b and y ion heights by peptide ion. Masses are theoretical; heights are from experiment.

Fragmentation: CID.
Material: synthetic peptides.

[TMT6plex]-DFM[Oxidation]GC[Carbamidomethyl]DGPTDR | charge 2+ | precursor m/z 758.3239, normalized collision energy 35
345.197 <7> [b1]
492.266 <3> [b2]
545.268 <100> [y5]
639.301 <2> [b3]
696.322 <1> [b4]
856.353 <1> [b5]
877.347 <2> [y8]
971.380 <60> [b6]
1028.401 <2> [b7]
1171.451 <4> [y10]
1341.529 <9> [b10]

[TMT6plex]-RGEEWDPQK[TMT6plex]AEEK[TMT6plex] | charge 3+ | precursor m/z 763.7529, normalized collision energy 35
376.276 <3> [y1]
386.271 <2> [b1]
501.746 <21> [b6^2+]
505.318 <2> [y2]
531.832 <2> [y5^2+]
572.335 <2> [b3]
634.361 <2> [y3]
644.387 <100> [y7^2+]
701.378 <3> [b4]
705.398 <2> [y4]
792.930 <2> [b9^2+]
794.940 <3> [y9^2+]
828.449 <2> [b10^2+]
859.462 <3> [y10^2+]
887.457 <1> [b5]
892.970 <2> [b11^2+]
923.983 <2> [y11^2+]
952.494 <2> [y12^2+]
957.492 <2> [b12^2+]
1002.484 <48> [b6]
1287.767 <6> [y7]

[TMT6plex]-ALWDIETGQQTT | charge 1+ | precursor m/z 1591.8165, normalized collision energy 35
600.371 <11> [b3]
715.398 <100> [b4]
828.482 <39> [b5]
957.524 <68> [b6]
1058.572 <40> [b7]
1115.593 <20> [b8]
1178.532 <3> [y10]
1243.652 <65> [b9]
1291.616 <2> [y11]
1371.711 <71> [b10]
1472.758 <47> [b11]

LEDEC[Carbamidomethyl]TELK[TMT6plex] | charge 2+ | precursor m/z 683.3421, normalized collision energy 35
243.134 <6> [b2]
358.161 <11> [b3]
376.276 <100> [y1]
440.244 <5> [y5^2+]
487.203 <17> [b4]
489.360 <94> [y2]
504.765 <4> [y6^2+]
562.279 <10> [y7^2+]
618.402 <52> [y3]
626.800 <5> [y8^2+]
647.234 <19> [b5]
719.450 <57> [y4]
748.282 <15> [b6]
877.324 <25> [b7]
879.481 <40> [y5]
990.408 <36> [b8]
1008.523 <10> [y6]
1123.550 <20> [y7]

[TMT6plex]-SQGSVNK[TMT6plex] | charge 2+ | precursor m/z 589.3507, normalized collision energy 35
317.202 <51> [b1]
376.276 <49> [y1]
431.253 <3> [y6^2+]
445.261 <49> [b2]
490.319 <77> [y2]
502.282 <34> [b3]
676.419 <33> [y4]
688.383 <49> [b5]
733.441 <100> [y5]
802.426 <42> [b6]
861.499 <55> [y6]

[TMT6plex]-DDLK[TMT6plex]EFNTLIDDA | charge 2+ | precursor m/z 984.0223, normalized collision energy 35
345.197 <5> [b1]
460.224 <11> [b2]
546.277 <2> [y5]
573.308 <1> [b3]
603.842 <2> [b6^2+]
647.325 <1> [y6]
660.864 <14> [b7^2+]
697.872 <5> [y10^2+]
711.387 <25> [b8^2+]
754.414 <31> [y11^2+]
761.368 <1> [y7]
767.930 <42> [b9^2+]
811.927 <4> [y12^2+]
824.472 <44> [b10^2+]
881.985 <83> [b11^2+]
908.436 <5> [y8]
930.566 <23> [b4]
939.498 <100> [b12^2+]
1037.479 <2> [y9]
1059.609 <6> [b5]
1206.677 <5> [b6]
1320.720 <4> [b7]
1394.736 <1> [y10]
1421.768 <7> [b8]
1507.821 <6> [y11]
1534.852 <1> [b9]
1622.848 <3> [y12]

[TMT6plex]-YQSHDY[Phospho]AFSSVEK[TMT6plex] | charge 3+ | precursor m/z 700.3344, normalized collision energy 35
346.213 <5> [y4^2+]
373.195 <2> [b4^2+]
376.276 <35> [y1]
389.729 <1> [y5^2+]
393.234 <3> [b1]
430.709 <18> [b5^2+]
463.263 <3> [y6^2+]
498.782 <2> [y7^2+]
505.318 <86> [y2]
521.292 <5> [b2]
552.223 <71> [b6^2+]
587.742 <75> [b7^2+]
604.387 <29> [y3]
608.324 <5> [b3]
620.297 <4> [y8^2+]
661.276 <100> [b8^2+]
677.810 <15> [y9^2+]
691.419 <59> [y4]
704.792 <3> [b9^2+]
745.383 <8> [b4]
746.340 <8> [y10^2+]
748.308 <10> [b10^2+]
778.451 <47> [y5]
789.856 <24> [y11^2+]
797.842 <2> [b11^2+]
853.885 <9> [y12^2+]
860.410 <4> [b5]
862.364 <29> [b12^2+]
925.519 <19> [y6]
996.556 <6> [y7]
1103.440 <2> [b6]
1174.477 <3> [b7]
1239.586 <2> [y8]
1321.545 <1> [b8]

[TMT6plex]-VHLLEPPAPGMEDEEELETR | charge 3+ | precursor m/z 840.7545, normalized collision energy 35
276.167 <3> [y2]
329.239 <3> [b1]
346.736 <3> [b4^2+]
405.209 <3> [y3]
466.298 <6> [b2]
508.311 <4> [b7^2+]
518.293 <3> [y4]
543.829 <11> [b8^2+]
575.249 <3> [y9^2+]
579.382 <8> [b3]
592.355 <1> [b9^2+]
620.866 <3> [b10^2+]
640.769 <3> [y10^2+]
647.336 <6> [y5]
669.280 <4> [y11^2+]
686.386 <3> [b11^2+]
692.466 <13> [b4]
717.806 <42> [y12^2+]
750.908 <10> [b12^2+]
776.378 <7> [y6]
801.851 <7> [y14^2+]
808.421 <7> [b13^2+]
821.508 <100> [b5]
905.421 <8> [y7]
914.899 <3> [y16^2+]
918.561 <6> [b6]
937.464 <6> [b15^2+]
971.441 <3> [y17^2+]
1001.985 <4> [b16^2+]
1015.614 <3> [b7]
1020.448 <7> [y8]
1027.983 <1> [y18^2+]
1058.527 <6> [b17^2+]
1086.651 <31> [b8]
1096.512 <3> [y19^2+]
1123.048 <4> [b18^2+]
1149.491 <7> [y9]
1173.572 <11> [b19^2+]
1183.704 <15> [b9]
1280.531 <3> [y10]
1337.553 <4> [y11]
1434.605 <20> [y12]
1505.642 <3> [y13]
1602.695 <4> [y14]
1699.748 <1> [y15]